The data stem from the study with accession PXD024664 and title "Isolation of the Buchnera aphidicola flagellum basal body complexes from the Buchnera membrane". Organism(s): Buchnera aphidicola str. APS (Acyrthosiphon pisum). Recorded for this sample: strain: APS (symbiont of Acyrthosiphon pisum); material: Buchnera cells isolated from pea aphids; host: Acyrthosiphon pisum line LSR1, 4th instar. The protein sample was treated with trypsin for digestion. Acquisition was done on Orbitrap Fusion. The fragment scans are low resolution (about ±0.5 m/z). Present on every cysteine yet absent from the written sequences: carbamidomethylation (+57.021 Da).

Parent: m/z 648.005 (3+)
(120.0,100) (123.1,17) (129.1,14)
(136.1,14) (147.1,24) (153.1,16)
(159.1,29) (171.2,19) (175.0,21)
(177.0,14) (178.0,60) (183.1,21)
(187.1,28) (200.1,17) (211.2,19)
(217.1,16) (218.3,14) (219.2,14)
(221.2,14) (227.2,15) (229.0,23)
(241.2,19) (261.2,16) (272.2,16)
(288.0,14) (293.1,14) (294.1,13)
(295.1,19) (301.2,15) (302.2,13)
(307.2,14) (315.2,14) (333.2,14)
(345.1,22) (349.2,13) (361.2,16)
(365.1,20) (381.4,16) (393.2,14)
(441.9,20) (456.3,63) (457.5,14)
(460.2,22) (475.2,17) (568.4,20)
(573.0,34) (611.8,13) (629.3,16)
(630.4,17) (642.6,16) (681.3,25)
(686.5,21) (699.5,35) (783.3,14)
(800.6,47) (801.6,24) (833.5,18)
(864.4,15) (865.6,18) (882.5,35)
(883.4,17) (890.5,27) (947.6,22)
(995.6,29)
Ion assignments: y4 at 456.3 | y4++ at 229.0 | y6 at 699.5 | y7 at 800.6 | y8 at 947.6 | b5 at 681.3 | b7 at 882.5 | b7++ at 441.9 | b8 at 995.6 | b2-H2O at 227.2 | a2 at 217.1 | b4 or y5-NH3 at 568.4 | Imm-F at 120.0 | Imm-W at 159.1 | y4 iso1 at 457.5 | y7 iso1 at 801.6 | b7 iso1 at 883.4
Putative peptide: MLWHLSNIFTNEPALR
Certainty: firm, 99%
PTMs: none
Elemental formula: C89H136N24O23S
Intensity explained: 38%
Bond coverage: 6 of 15
Precursor neutral mass: 1940.993 Da
Residues the ladder does not order: M1-L5, S6-N7, N11-E12, P13-R16